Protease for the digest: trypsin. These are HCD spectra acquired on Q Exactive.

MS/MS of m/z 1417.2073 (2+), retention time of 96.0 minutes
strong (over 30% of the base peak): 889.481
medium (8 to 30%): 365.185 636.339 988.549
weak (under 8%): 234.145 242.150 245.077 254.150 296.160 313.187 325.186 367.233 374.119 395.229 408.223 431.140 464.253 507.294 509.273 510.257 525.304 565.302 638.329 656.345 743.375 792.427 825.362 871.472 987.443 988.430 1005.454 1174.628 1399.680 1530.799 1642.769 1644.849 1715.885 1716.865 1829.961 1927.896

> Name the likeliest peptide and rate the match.
QLAVDEEGYLANLNEWVPGVATVMSK, probability 0.99

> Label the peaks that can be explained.
y2 (234.145); b2 (242.150); int(DE) (245.077); int(VPG) (254.150); b3-17 (296.160); b3 (313.187); int(PGVA) (325.186); y3 (365.185); int(DEE) (374.119); b4-17 (395.229); int(DEEG) (431.140); y4 (464.253); b5-18 (509.273); b5-17 (510.257); int(PGVATV) (525.304); y5 (565.302); y6 (636.339); y8 (792.427); b8-17 (825.362); y9-18 (871.472); y9 (889.481); b9-18 (987.443); b9-17 (988.430); y10 (988.549); b9 (1005.454); y11 (1174.628); b13-17 (1399.680); y14 (1530.799); b15-17 (1642.769); y15 (1644.849); y16 (1715.885); b17-17 (1927.896)